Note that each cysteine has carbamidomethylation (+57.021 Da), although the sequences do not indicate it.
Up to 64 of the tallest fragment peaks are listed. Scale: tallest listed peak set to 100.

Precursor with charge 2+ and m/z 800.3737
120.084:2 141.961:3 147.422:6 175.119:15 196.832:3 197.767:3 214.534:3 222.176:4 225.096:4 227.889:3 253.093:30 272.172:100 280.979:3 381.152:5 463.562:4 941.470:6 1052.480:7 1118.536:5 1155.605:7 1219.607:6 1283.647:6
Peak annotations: 175.119 is y1; 1118.536 is y9; 1219.607 is y10; 253.093 is b2; 381.152 is b3; 941.470 is y8-CH4SO; 1155.605 is y10-CH4SO; 225.096 is a2
Interpretation: DHQTLTVQEM(+15.99)PER [0.90]
PTMs: oxidation on M10
Calculated mass: 1598.7359 Da
Mass error: -1.9 ppm
Share of listed intensity explained: 34%
Bond coverage: 4 of 12
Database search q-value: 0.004
Measured neutral mass: 1598.733 Da
Order taken from the database: D1-H2, L5-E12

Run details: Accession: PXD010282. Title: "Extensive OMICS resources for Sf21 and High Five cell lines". The study covers Spodoptera frugiperda and Trichoplusia ni. Sample details: strain: High Five; material: cells; extract: tryptic peptides, high pH reversed-phase prefractionated; method: MaxQuant Andromeda peak list, HCD FTMS. Proteolysis: trypsin. Multiply charged fragments may be listed at their singly charged m/z, since the data were charge-deconvoluted.